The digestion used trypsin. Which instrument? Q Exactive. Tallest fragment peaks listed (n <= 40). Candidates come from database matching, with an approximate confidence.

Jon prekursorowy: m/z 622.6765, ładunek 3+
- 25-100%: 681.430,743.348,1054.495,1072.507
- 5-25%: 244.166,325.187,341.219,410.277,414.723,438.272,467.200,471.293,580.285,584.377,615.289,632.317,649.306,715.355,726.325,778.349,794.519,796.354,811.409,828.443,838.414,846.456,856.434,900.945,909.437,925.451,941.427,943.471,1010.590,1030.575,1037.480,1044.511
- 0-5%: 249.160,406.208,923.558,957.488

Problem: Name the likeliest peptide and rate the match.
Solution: YLSHNQLSEIPLNLPK - 99%

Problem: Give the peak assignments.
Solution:
y(2)	244.166
a(2)	249.160
int(PLN)	325.187
y(6)++	341.219
int(IPLN)	438.272
int(SHNQ)	467.200
y(4)	471.293
y(5)	584.377
b(5)	615.289
y(6)	681.430
a(6)	715.355
b(6)-NH3	726.325
b(6)	743.348
y(7)	794.519
a(7)	828.443
b(7)-H2O	838.414
b(7)	856.434
y(8)	923.558
b(8)-H2O	925.451
b(8)	943.471
y(9)	1010.590
a(9)	1044.511
b(9)-H2O	1054.495
b(9)	1072.507